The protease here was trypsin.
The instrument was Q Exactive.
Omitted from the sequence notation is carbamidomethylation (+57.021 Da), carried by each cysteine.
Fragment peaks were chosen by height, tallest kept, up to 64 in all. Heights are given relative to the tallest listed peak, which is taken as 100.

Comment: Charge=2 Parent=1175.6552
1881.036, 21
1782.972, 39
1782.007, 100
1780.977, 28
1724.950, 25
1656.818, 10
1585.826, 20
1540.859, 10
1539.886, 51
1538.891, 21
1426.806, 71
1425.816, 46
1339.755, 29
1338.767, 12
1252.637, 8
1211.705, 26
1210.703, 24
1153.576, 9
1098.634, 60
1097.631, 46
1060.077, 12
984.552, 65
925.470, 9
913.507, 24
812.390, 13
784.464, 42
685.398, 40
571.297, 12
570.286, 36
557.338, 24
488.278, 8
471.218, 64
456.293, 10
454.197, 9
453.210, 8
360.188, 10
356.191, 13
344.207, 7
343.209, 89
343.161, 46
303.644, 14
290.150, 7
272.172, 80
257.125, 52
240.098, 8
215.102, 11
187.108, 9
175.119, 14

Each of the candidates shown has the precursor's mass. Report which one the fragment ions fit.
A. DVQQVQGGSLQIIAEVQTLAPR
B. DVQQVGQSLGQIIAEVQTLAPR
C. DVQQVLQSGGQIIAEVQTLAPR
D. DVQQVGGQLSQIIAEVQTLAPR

D, peptide DVQQVGGQLSQIIAEVQTLAPR.

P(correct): 0.90
Explained peaks: {"175.119": "y1", "187.108": "a2", "215.102": "b2", "257.125": "internal QQ", "272.172": "y2", "343.161": "b3", "343.209": "y3", "356.191": "internal VQQ", "453.210": "b4-H2O", "454.197": "b4-NH3", "456.293": "y4", "471.218": "b4", "557.338": "y5", "570.286": "b5", "685.398": "y6", "784.464": "y7", "812.390": "b8", "913.507": "y8", "925.470": "b9", "984.552": "y9", "1060.077": "y20-NH3²⁺", "1097.631": "y10", "1098.634": "y10 isotope", "1210.703": "y11", "1211.705": "y11 isotope", "1338.767": "y12", "1425.816": "y13", "1538.891": "y14", "1780.977": "y17"}